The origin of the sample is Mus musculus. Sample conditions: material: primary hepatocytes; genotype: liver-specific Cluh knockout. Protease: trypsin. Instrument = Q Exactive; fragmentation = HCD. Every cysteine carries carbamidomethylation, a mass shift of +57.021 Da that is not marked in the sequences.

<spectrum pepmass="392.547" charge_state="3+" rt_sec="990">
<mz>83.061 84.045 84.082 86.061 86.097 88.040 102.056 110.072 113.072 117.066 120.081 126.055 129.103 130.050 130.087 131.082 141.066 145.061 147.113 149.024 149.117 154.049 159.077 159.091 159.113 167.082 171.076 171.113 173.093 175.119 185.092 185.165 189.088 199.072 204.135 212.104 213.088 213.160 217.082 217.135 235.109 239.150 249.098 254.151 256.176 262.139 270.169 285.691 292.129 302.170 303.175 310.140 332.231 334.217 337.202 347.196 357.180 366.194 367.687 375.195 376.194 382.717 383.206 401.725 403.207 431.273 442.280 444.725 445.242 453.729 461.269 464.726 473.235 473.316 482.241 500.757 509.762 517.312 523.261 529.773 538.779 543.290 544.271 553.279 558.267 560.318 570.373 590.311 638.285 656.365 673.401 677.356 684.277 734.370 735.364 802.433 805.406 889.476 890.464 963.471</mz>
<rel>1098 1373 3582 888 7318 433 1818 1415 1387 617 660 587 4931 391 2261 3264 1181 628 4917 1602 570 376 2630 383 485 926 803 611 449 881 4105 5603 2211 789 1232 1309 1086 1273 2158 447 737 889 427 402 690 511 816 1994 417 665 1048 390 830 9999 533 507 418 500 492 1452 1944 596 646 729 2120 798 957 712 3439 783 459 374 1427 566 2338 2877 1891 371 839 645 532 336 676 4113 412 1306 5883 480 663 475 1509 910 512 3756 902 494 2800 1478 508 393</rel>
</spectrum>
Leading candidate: VLGTAGSEEGKK, probability 99%
Modifications: none
Formula: C49H86N14O19
Monoisotopic mass: 1174.6194 Da
Share of listed intensity explained: 36%
Bond coverage: 10 of 11
Source protein: Quinone oxidoreductase (Cryz, P47199)
Protein positions: 176-187
Protein's organism: Mus musculus
Residues whose order the peaks leave open: G10-K11
Peak identities: 86.097 -> immonium L/I | 185.165 -> a2 | 129.103 -> y1-H2O | 147.113 -> y1 | 734.370 -> y7 | 84.082 -> immonium K-NH3 | 805.406 -> y8 | 482.241 -> y10 2+ | 130.087 -> y1-NH3 | 403.207 -> y8 2+ | 102.056 -> immonium E | 473.235 -> y10-H2O 2+ | 84.045 -> immonium E-H2O | 213.160 -> b2 | 677.356 -> y6 | 332.231 -> y3 | 453.729 -> y9 2+ | 444.725 -> y9-H2O 2+ | 529.773 -> y11-H2O 2+ | 538.779 -> y11 2+ | 367.687 -> y7 2+ | 590.311 -> y5 | 461.269 -> y4 | 963.471 -> y10
Likely interfering peptide: ASESELERQK (3+, m/z 392.87): 159.077 -> b2 | 431.273 -> y3 | 560.318 -> y4 | 673.401 -> y5 | 889.476 -> y7